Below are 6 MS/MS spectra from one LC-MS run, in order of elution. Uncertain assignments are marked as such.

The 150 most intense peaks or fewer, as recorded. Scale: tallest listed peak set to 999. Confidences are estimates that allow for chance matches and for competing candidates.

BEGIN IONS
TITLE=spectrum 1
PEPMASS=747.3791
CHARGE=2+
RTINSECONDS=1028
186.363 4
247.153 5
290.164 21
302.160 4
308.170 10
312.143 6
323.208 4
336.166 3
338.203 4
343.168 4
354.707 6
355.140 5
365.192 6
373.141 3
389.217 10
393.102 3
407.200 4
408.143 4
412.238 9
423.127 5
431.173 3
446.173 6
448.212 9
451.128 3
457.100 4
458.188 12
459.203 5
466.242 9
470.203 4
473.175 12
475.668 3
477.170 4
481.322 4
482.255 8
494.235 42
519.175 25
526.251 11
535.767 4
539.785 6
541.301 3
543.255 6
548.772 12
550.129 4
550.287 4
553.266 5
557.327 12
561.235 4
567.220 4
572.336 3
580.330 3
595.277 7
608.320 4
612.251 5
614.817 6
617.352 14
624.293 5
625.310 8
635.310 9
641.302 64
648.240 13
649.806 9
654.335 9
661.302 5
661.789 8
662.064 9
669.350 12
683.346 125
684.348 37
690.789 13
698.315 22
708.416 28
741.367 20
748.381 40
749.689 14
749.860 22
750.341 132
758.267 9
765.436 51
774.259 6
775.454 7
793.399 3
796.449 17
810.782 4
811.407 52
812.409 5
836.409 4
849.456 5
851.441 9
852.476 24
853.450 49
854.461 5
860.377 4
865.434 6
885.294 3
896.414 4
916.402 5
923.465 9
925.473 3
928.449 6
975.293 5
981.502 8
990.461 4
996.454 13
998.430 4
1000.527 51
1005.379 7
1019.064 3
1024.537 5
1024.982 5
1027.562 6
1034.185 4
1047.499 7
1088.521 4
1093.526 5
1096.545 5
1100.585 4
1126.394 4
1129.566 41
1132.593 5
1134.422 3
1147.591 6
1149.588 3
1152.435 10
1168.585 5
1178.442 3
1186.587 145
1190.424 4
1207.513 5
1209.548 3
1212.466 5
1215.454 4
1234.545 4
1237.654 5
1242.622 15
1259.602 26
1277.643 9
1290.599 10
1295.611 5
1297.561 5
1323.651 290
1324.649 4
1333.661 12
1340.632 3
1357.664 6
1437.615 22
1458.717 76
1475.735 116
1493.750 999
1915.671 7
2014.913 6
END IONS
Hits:
* GLHGEFGLP(+15.99)GPAGP(+15.99)R: outside chance, 35%
* GLHGEFGLP(+15.99)GP(+15.99)AGPR: outside chance, 35%
* anything else: outside chance, 30%
Ions assigned (first sequence): 290.16: b3-H2O; 308.17: b3; 365.19: b4; 466.24: a5; 494.24: b5; 553.27: y6-NH3; 641.30: b6; 683.35: y7; 684.35: y7 M+1; 698.32: b7; 793.40: b8-H2O; 811.41: b8; 812.41: b8 M+1; 853.45: y9; 854.46: y9 M+1; 1000.53: y10; 1129.57: y11; 1168.59: y12-H2O; 1186.59: y12; 1323.65: y13; 1324.65: y13 M+1; 1493.75: prec

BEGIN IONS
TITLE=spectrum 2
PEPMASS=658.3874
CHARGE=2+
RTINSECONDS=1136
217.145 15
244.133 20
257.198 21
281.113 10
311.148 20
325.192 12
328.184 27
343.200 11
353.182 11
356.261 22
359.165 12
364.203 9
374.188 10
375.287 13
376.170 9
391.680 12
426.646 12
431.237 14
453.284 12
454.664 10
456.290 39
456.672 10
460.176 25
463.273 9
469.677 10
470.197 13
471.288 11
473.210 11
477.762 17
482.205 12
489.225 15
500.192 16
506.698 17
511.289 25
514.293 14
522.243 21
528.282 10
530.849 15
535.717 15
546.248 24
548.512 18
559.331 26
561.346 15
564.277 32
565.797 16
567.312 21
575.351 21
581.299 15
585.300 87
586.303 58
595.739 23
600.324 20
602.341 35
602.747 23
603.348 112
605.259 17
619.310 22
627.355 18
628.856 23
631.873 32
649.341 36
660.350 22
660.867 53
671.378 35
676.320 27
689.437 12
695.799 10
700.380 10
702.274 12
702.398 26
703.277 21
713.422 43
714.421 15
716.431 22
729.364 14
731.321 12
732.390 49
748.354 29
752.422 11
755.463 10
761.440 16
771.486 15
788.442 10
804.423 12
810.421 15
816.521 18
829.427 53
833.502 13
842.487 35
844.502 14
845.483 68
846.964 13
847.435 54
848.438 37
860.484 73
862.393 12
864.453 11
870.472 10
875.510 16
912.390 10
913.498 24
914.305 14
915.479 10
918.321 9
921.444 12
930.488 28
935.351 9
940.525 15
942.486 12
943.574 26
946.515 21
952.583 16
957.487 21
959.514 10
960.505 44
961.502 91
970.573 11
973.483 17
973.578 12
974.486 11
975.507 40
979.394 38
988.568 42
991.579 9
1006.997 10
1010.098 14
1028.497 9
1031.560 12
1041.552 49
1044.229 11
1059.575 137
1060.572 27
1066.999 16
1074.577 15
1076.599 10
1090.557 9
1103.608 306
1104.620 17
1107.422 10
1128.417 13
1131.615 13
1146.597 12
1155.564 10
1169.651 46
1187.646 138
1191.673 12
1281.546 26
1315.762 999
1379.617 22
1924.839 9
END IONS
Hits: no reliable match

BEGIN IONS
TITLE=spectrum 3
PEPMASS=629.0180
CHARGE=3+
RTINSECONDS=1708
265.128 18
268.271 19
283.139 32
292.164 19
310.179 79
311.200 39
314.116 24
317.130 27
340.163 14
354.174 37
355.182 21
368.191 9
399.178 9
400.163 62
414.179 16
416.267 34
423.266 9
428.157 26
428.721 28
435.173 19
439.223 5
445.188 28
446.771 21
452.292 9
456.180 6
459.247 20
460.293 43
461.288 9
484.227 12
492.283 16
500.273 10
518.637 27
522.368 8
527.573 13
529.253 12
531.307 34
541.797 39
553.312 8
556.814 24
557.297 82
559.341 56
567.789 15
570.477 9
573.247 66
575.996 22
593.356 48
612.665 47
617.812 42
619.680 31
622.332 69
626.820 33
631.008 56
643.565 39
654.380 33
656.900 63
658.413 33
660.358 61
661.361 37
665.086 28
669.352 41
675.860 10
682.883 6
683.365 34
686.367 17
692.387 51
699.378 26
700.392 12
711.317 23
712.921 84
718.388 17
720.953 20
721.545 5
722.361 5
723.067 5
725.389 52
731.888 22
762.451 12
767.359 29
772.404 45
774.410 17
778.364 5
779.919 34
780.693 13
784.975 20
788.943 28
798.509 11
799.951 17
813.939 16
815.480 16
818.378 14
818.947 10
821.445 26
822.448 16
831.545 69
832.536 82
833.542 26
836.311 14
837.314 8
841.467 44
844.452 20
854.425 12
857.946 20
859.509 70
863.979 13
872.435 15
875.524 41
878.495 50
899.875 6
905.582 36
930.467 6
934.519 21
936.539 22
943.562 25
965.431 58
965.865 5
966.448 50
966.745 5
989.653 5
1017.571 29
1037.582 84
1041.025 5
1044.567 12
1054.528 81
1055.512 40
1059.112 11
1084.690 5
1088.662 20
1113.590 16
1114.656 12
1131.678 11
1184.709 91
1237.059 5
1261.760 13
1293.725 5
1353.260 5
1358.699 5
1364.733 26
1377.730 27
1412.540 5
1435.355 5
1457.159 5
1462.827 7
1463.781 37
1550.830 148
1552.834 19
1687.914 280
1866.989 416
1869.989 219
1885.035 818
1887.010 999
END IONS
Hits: none found

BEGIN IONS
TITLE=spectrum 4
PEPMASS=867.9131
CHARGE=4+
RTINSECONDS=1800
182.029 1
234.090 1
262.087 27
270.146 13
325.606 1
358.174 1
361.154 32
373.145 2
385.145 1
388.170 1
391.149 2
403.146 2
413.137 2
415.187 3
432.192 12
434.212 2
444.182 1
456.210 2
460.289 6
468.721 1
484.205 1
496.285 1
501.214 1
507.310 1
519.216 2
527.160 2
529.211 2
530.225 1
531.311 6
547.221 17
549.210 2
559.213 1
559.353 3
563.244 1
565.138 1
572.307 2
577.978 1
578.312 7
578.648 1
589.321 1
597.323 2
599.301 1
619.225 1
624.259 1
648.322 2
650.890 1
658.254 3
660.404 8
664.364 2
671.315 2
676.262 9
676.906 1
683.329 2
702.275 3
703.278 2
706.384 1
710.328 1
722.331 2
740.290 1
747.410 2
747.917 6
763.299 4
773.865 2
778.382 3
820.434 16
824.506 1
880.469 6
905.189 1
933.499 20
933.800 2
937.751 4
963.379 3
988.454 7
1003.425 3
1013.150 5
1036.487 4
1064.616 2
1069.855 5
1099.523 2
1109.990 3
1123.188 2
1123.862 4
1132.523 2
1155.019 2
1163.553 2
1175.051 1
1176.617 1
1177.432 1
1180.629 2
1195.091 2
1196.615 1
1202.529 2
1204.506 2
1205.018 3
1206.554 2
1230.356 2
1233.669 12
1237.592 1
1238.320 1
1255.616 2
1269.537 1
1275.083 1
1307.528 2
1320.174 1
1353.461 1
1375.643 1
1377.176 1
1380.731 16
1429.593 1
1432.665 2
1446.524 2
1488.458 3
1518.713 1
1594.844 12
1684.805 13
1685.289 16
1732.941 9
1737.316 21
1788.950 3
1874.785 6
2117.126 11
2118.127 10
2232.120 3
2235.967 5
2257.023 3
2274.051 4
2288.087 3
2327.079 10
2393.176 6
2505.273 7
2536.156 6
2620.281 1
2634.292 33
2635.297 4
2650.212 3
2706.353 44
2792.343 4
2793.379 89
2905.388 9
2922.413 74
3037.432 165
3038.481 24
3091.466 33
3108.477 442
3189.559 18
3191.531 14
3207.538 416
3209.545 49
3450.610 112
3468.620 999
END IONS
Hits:
* TC(+57.02)VADESAENC(+57.02)DKSLH(+57.02)TLFGDKLC(+57.02)TVATLR: outside chance, 15%
* TC(+57.02)VADESAENC(+57.02)DK(+57.02)SLHTLFGDKLC(+57.02)TVATLR: outside chance, 10%
* TC(+57.02)VADESAE(+57.02)NC(+57.02)DKSLHTLFGDKLC(+57.02)TVATLR: outside chance, 5%
* TC(+57.02)VADESAENC(+57.02)D(+57.02)KSLHTLFGDKLC(+57.02)TVATLR: outside chance, 5%
* anything else: favoured, 65%
Ions assigned (first sequence): 234.09: a2; 262.09: b2; 361.15: b3; 403.15: internal-ADES; 432.19: b4; 460.29: y4; 529.21: b5-H2O; 531.31: y9(2+); 547.22: b5; 559.35: y5; 658.25: b6-H2O; 660.40: y6; 676.26: b6; 706.38: y18(3+); 747.41: y13(2+); 763.30: b7; 820.43: y7; 963.38: b9; 1013.15: y26(3+); 1069.86: y28(3+); 1109.99: b19-NH3(2+); 1123.19: y29(3+); 1196.62: y20(2+); 1204.51: b21(2+); 1205.02: b21(2+) M+1; 1233.67: y11; 1380.73: y12; 1594.84: y14; 1788.95: y15; 1874.79: b16; 2117.13: y18; 2118.13: y18 M+1; 2235.97: b19; 2706.35: y23; 2793.38: y24; 2905.39: y25-NH3; 2922.41: y25; 3037.43: y26; 3091.47: y27-NH3; 3108.48: y27; 3189.56: y28-H2O; 3207.54: y28; 3468.62: prec

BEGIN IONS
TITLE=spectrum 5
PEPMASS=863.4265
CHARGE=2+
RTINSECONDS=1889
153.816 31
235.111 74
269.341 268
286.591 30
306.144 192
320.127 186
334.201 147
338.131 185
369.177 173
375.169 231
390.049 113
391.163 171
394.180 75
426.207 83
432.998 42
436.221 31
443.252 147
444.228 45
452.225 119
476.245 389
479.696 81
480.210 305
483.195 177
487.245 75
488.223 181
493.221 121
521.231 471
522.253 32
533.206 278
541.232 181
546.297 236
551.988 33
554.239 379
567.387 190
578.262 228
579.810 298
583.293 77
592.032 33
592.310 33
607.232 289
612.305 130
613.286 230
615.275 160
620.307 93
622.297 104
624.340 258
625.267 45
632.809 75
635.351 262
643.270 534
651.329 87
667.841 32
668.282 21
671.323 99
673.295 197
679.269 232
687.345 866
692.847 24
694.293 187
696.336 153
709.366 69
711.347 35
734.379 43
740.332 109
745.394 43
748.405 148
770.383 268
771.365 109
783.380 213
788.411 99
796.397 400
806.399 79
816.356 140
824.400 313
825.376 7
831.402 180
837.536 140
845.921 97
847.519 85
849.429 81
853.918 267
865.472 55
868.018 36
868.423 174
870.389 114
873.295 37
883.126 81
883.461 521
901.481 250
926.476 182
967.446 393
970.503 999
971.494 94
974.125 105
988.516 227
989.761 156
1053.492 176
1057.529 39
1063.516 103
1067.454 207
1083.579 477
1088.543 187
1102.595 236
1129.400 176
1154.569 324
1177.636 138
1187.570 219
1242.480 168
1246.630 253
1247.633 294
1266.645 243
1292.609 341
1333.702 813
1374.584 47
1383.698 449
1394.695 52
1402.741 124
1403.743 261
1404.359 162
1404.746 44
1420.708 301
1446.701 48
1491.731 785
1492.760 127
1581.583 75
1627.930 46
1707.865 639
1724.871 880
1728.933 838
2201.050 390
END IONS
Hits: no peptide assigned

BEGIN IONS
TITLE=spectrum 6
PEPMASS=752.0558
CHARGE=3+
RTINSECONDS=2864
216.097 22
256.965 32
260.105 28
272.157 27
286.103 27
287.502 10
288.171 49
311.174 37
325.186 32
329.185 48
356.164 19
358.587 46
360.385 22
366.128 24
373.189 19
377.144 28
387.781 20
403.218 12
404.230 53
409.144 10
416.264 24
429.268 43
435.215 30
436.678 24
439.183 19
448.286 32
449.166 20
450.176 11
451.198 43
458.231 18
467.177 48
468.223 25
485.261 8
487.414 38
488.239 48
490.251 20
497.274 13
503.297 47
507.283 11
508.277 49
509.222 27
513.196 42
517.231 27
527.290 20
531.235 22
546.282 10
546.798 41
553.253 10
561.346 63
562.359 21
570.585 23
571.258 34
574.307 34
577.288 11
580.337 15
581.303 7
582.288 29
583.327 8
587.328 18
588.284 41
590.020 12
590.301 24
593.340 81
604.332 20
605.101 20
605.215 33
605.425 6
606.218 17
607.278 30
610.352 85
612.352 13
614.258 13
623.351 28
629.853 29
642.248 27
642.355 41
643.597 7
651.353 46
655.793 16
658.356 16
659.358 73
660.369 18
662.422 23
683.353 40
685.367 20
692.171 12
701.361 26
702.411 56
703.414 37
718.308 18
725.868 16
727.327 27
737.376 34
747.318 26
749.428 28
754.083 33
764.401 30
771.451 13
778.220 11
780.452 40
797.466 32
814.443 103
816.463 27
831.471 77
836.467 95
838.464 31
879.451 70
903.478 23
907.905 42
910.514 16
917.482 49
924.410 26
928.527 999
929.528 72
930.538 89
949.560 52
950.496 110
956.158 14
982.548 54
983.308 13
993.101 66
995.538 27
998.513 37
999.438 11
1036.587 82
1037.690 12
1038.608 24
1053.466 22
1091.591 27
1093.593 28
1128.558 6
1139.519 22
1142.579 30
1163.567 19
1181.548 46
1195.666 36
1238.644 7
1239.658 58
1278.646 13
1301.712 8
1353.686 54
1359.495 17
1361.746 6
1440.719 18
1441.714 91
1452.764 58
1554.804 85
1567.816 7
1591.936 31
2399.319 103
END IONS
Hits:
* (+43.01)-ATLVC(+57.02)LISDFYPGAVTVAWK: probable, 85%
* anything else: outside chance, 15%
Elemental formula: C105H160N24O29S
Calculated monoisotopic mass: 2253.1504 Da
Order taken from the database: A1-T2, V4-C5, G13-T16, A18-K20
Ions assigned: 216.10: b2; 311.17: b3-H2O; 325.19: internal-PGAV; 329.19: b3; 373.19: internal-LVC(+57.02); 404.23: y3; 503.30: y4; 513.20: internal-SDFY; 587.33: y5-NH3; 588.28: b5; 683.35: b6-H2O; 701.36: b6; 814.44: b7; 831.47: y8; 910.51: y9-H2O; 928.53: y9; 929.53: y9 M+1; 998.51: b9-H2O; 1091.59: y10; 1163.57: b10; 1238.64: y11; 1353.69: y12; 1440.72: y13

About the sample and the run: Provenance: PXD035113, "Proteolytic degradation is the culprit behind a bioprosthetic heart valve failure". The origin of the sample is Homo sapiens. The enzyme used for digestion was trypsin. MS instrument: maXis.